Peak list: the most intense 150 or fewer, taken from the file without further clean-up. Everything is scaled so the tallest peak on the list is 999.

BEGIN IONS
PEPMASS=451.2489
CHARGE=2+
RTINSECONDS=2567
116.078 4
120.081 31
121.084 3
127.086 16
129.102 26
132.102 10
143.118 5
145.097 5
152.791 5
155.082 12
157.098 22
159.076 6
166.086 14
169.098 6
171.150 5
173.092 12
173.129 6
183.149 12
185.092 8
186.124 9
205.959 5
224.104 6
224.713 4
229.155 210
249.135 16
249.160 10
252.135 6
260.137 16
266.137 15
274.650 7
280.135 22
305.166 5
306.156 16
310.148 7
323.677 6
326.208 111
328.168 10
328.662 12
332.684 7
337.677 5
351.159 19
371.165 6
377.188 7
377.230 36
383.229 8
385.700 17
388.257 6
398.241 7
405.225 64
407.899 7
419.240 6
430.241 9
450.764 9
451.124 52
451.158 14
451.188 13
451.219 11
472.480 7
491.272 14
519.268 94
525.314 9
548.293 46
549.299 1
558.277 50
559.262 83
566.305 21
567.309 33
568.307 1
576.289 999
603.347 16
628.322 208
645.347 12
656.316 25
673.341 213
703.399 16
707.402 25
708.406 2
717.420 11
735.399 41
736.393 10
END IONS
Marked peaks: 132.102 [y1 +L], 229.155 [y2 +P], 326.208 [y3 +P], 383.229 [y4 +G], 519.268 [b6], 260.137 [b6^2], 576.289 [b7 +G], 673.341 [b8 +P], 385.700 [b9^2 +P], 558.277 [b7-H2O], 328.168 [b8-H2O^2], 491.272 [a6], 548.293 [a7], 645.347 [a8], 127.086 [internal-PG-CO], 155.082 [internal-PG], 169.098 [internal-AP], 252.135 [internal-PGP], 549.299 [a7 13C]
Assignment: HAAAAPGPPL (secure)
Modified residues: none | Molecular formula: C41H64N12O11 | Calculated monoisotopic mass: 900.4818 Da | Precursor mass error: +1.7 ppm | Protein's organism: Homo sapiens | Residues the ladder does not order: H1-P6

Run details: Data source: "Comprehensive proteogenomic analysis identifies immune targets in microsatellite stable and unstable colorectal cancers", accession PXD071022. The sample material stems from Homo sapiens. The spectra come from peptides that were not subjected to protease digestion. Data acquired on Orbitrap Ascend.